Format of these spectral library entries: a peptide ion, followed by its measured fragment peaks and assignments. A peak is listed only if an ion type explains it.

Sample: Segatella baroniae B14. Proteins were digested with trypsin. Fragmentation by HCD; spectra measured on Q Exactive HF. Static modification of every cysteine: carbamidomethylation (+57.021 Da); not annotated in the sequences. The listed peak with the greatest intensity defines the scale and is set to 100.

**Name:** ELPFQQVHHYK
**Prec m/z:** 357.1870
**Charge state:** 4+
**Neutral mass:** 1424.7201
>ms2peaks
101.071:8 [Imm-Q]
110.072:42 [Imm-H]
120.081:100 [Imm-F]
129.102:30 [y1-H2O]
130.086:17 [y1-NH3]
136.076:22 [Imm-Y]
147.113:24 [y1]
215.139:31 [a2]
217.134:29 [internal PF-CO]
225.123:8 [b2-H2O]
243.134:11 [b2]
245.128:10 [internal PF]
273.135:8 [internal HY-CO]
275.125:16 [internal HH]
276.134:10 [internal FQ]
292.167:4 [y2-H2O]
292.651:13 [y4^2+]
301.130:15 [internal HY]
310.176:21 [y2]
322.175:5 [b3-H2O]
342.185:7 [y5^2+]
373.186:7 [internal PFQ]
395.205:13 [y9^3+]
397.702:14 [y6-NH3^2+]
447.235:29 [y3]
461.731:28 [y7-NH3^2+]
501.243:5 [internal PFQQ]
543.778:14 [y8^2+]
584.294:22 [y4]
683.362:8 [y5]
737.370:5 [internal PFQQVH]
811.418:7 [y6]
Confidence: very strong, 99%

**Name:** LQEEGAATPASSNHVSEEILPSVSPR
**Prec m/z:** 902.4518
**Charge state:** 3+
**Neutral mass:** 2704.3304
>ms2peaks
225.123:15 [b2-NH3]
242.150:38 [b2]
258.108:9 [internal QE]
272.172:5 [y2]
359.202:12 [y3]
369.139:10 [internal QEE-H2O]
371.192:17 [b3]
387.150:7 [internal QEE]
500.236:5 [b4]
545.304:4 [y5]
594.262:9 [internal PASSNH]
642.356:91 [y6]
755.441:29 [y7]
868.527:13 [y8]
944.484:7 [y18-H2O^2+]
944.976:12 [y18-NH3^2+]
953.486:100 [y18^2+]
995.003:5 [y19-H2O^2+]
995.501:7 [y19-NH3^2+]
997.568:14 [y9]
1004.010:36 [y19^2+]
1030.525:6 [y20-H2O^2+]
1039.529:29 [y20^2+]
1075.045:12 [y21^2+]
1094.552:6 [y22-H2O^2+]
1103.559:37 [y22^2+]
1126.612:10 [y10]
1159.079:9 [y23-H2O^2+]
1168.084:17 [y23^2+]
1213.641:69 [y11]
1223.598:18 [y24-H2O^2+]
1232.601:39 [y24^2+]
1288.120:4 [y25-NH3^2+]
1312.710:25 [y12]
1449.770:13 [y13]
1563.812:7 [y14]
1650.843:7 [y15]
1737.879:7 [y16]
1905.976:20 [y18]
Confidence: very strong, 99%

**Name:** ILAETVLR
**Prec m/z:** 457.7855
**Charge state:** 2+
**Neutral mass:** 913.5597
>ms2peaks
72.081:4 [Imm-V]
86.097:100 [Imm-L/I]
112.087:1 [Imm-R-NH3]
157.133:2 [internal LA-CO]
158.092:6 [y1-NH3]
173.092:1 [internal AE-CO]
173.128:2 [internal TV-CO]
175.119:28 [y1]
185.128:2 [internal LA]
199.180:44 [a2]
201.087:2 [internal AE]
201.123:3 [internal TV]
227.175:16 [b2]
271.176:8 [y2-NH3]
288.203:2 [y2]
298.212:1 [b3]
302.134:1 [internal AET]
387.270:2 [y3]
488.318:10 [y4]
617.362:9 [y5]
670.386:1 [y6-H2O]
688.398:46 [y6]
801.481:8 [y7]
Confidence: very strong, 99%

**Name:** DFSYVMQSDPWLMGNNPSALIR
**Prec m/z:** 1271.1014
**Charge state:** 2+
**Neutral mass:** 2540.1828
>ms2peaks
175.119:6 [y1]
223.107:3 [internal SY-CO]
235.108:7 [a2]
251.103:4 [internal SY]
260.106:3 [internal MQ]
263.102:5 [b2]
288.200:3 [y2]
331.126:3 [internal QSD]
332.123:18 [b3-H2O]
350.132:10 [b3]
359.173:3 [internal VMQ]
401.286:6 [y3]
462.162:5 [internal MQSD]
495.188:18 [b4-H2O]
513.198:11 [b4]
584.272:5 [a5]
594.255:5 [b5-H2O]
612.265:14 [b5]
656.409:25 [y6]
725.294:2 [b6-H2O]
743.306:5 [b6]
770.442:6 [y7]
884.494:4 [y8]
941.517:32 [y9]
1072.558:36 [y10]
1185.642:16 [y11]
1371.716:7 [y12]
1468.772:100 [y13]
1583.809:13 [y14]
1670.833:29 [y15]
1781.848:7 [y16-NH3]
1929.939:16 [y17]
2028.995:4 [y18]
Confidence: very strong, 99%